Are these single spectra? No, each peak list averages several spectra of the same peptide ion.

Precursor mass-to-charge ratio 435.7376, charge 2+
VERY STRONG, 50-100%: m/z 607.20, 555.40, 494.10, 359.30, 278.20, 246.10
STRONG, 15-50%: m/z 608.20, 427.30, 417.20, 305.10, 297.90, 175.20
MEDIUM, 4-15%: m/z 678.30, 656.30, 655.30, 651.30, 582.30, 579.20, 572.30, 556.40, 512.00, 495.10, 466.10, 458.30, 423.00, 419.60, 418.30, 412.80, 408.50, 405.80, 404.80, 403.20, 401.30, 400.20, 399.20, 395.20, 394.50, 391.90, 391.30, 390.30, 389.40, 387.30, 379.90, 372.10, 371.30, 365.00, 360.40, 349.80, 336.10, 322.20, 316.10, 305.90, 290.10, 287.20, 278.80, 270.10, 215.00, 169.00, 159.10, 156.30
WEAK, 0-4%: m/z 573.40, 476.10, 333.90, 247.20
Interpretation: EGEPVIAR (99%)
Backbone bonds with an ion: 5 of 7 | Protein's organism: Schizosaccharomyces pombe | Residues whose order the peaks leave open: E1-E3
Peak labels:
y1	175.20
y2	246.10
y3	359.30
y4	458.30
y5	555.40
y5^2	278.20
b3	316.10
b2-H2O	169.00
b4-H2O	395.20
b7-H2O	678.30
a2	159.10
y3+i	360.40
y5+i	556.40

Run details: Origin (species): Schizosaccharomyces pombe. The fragments were produced by CID. Fragment masses are of low resolution, good to about 0.5 m/z.